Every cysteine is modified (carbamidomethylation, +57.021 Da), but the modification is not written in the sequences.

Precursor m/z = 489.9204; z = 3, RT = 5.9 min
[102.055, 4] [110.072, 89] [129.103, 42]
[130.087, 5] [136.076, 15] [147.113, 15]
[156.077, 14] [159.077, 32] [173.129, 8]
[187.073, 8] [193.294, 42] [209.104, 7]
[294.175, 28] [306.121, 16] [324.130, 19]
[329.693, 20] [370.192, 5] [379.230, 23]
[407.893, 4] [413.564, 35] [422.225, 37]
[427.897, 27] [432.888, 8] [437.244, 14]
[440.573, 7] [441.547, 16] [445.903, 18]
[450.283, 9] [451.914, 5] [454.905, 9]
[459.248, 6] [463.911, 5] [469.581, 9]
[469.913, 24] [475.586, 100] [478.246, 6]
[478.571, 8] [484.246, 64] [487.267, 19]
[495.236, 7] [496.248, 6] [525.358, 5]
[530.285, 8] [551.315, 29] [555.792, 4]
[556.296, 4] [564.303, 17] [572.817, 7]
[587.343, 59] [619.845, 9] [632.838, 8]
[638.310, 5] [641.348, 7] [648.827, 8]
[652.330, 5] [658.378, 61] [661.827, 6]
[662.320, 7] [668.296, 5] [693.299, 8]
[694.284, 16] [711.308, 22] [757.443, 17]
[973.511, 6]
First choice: [Carbamyl]-DAHKSEVAHRFK (80%); else DAHK[Carbamyl]SEVAHRFK (20%)
Organism: Homo sapiens; Observed mass: 1466.739 Da
Interpreted peaks, taking the likeliest candidate: 102.06 (imm(E)), 110.07 (imm(H)), 129.10 (y1-H2O), 130.09 (y1-NH3), 147.11 (y1), 209.10 (int. AH), 294.18 (y4++), 329.69 (y5++), 379.23 (y6++), 413.56 (y10+++), 437.24 (y11+++), 450.28 (y3), 484.25 (prec-NH3+++), 487.27 (y8++), 495.24 (b4), 551.32 (y9++), 587.34 (y4), 619.85 (y10++), 641.35 (y5-NH3), 658.38 (y5), 693.30 (b6-H2O), 694.28 (b6-NH3), 711.31 (b6), 757.44 (y6), 973.51 (y8)

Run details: Species: Homo sapiens. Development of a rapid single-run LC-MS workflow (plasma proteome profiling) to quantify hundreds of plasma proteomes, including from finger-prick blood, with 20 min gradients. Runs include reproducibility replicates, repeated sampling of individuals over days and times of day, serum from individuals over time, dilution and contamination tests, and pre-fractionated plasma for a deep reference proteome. The proteins had been digested by trypsin. Fragmentation type: HCD.